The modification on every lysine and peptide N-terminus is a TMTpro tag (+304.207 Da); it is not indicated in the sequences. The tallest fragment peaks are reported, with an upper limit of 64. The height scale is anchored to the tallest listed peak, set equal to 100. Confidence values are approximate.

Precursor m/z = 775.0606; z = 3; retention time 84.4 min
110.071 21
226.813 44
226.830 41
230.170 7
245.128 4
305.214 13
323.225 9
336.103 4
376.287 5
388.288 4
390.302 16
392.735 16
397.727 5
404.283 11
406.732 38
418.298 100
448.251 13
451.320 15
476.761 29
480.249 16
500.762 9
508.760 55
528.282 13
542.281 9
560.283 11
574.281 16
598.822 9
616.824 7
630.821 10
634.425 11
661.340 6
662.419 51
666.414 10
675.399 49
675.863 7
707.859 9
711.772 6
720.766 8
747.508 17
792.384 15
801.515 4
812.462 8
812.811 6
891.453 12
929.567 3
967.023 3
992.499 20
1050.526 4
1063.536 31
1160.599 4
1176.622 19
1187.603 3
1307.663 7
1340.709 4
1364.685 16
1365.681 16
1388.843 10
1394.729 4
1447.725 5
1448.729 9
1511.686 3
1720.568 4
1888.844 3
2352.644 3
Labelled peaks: imm H 110.071, cleaved tag 305.214, internal-M(ox)GM 336.103, a1+ 376.287, b5-H2O++ 397.727, b1+ 404.283, b5++ 406.732, b6++ 480.249, b7++ 508.760, b8++ 574.281, b9++ 630.821, y6+ 661.340, b4+ 675.399, b11-H2O++ 707.859, y7+ 792.384, b5+ 812.462, y8+ 891.453, y9+ 992.499, y10+ 1063.536, y11+ 1176.622, y12+ 1307.663, y13+ 1364.685, y13+ M+1 1365.681, y14-CH4SO+ 1447.725, y14-CH4SO+ M+1 1448.729
ID: VVGDHM(ox)GMLATVMNGLAMR
Confidence in the match: 0.99
Precursor mass error: -1.8 ppm | Share of listed intensity explained: 44% | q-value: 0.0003 | Stretches of unproven order: V2-D4, N14-R19

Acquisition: Protein cleavage by trypsin. Spectra from Orbitrap Fusion Lumos.